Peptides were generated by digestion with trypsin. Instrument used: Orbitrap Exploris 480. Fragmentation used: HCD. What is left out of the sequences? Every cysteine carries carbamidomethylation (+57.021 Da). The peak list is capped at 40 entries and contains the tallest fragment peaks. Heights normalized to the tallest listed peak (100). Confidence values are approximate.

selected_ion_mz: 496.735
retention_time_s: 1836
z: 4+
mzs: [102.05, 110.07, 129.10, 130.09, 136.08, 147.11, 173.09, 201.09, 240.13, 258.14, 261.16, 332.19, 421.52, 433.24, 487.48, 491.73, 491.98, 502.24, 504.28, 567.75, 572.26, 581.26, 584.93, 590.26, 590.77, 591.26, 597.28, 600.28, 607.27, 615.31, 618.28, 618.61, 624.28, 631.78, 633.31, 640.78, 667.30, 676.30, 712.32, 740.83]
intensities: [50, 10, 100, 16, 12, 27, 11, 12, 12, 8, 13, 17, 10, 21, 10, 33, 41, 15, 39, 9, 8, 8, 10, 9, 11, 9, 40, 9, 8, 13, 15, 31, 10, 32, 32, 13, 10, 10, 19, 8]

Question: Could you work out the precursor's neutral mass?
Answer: (m/z − 1.00728) × 4 = 1982.911 Da.

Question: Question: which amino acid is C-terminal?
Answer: Lysine, written K.

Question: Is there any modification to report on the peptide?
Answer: Yes (oxidation on M7).

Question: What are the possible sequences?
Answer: KEETKEM[Oxidation]ASETAEATANK (99%)

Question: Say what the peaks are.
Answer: 147.11 y1; 261.16 y2; 332.19 y3; 433.24 y4; 504.28 y5; 633.31 y6; 258.14 b2; 590.26 b10^2; 640.78 b11^2; 676.30 b12^2; 740.83 b13^2; 129.10 y1-H2O; 130.09 y1-NH3; 615.31 y6-H2O; 502.24 y10-H2O^2; 240.13 b2-H2O; 581.26 b10-H2O^2; 631.78 b11-H2O^2; 667.30 b12-H2O^2; 102.05 immonium E

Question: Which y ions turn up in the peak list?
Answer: y1, y2, y3, y4, y5 and y6.

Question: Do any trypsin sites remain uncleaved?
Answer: 2 left uncut: after K1 and K5.